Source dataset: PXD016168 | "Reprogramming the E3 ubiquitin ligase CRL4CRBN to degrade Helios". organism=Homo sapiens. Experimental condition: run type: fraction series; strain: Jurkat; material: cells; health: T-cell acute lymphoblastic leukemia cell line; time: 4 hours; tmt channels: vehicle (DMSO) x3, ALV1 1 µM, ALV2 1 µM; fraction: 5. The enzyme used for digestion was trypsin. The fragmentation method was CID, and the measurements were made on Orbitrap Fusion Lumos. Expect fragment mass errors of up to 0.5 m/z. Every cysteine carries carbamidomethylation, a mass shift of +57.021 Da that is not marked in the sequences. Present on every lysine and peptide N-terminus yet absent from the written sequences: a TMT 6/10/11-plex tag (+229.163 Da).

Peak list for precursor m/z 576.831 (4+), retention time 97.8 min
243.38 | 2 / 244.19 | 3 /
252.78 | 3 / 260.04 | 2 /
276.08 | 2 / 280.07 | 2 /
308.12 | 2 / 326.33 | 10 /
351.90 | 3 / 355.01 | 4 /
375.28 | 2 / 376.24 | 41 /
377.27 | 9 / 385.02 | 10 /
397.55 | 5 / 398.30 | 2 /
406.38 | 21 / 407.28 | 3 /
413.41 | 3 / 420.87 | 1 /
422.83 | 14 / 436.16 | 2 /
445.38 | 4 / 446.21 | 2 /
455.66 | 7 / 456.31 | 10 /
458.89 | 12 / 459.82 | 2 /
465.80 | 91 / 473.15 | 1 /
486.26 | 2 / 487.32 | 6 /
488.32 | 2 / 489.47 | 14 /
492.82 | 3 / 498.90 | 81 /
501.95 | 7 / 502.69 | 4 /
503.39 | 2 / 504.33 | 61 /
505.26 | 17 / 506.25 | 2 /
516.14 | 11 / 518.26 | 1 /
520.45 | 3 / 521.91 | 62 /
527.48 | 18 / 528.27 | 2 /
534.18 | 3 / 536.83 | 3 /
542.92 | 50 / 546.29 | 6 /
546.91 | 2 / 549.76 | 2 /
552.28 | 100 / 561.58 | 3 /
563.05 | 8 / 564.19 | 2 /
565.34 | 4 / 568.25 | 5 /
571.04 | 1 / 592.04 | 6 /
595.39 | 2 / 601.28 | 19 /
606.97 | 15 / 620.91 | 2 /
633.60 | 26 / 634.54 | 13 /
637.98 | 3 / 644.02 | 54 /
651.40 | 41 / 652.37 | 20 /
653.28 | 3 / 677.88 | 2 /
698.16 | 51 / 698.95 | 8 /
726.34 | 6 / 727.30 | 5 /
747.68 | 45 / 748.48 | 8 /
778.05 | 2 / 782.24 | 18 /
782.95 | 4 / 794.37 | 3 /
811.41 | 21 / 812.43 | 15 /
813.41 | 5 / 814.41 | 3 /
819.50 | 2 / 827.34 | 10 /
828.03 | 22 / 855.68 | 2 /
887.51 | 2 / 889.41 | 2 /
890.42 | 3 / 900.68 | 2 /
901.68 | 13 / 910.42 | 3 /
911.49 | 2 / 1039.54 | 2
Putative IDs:
1. DKVDHVIEVCFQK (99%)
Modifications: only the fixed ones
Formula: C95[13C]12H173N22[15N]3O28S
Calculated mass: 2303.2916 Da
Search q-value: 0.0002
Organism: Homo sapiens
Observed mass: 2303.295 Da
Stretches of unproven order: D1-D4
Annotation: y3(2+) at 326.33 | y1 at 376.24 | y1 iso1 at 377.27 | b6(3+) at 385.02 | y4(2+) at 406.38 | b7(3+) at 422.83 | b4(2+) at 458.89 | b8(3+) at 465.80 | y2-NH3 at 487.32 | y2-NH3 iso1 at 488.32 | b9(3+) at 498.90 | y2 at 504.33 | y2 iso1 at 505.26 | y6(2+) at 520.45 | b5(2+) at 527.48 | b10(3+) at 552.28 | b11(3+) at 601.28 | b7(2+) at 633.60 | b12(3+) at 644.02 | y3 at 651.40 | y3 iso1 at 652.37 | b8(2+) at 698.16 | b9(2+) at 747.68 | y4 at 811.41 | b10(2+) at 827.34 | y5 at 910.42 | y6 at 1039.54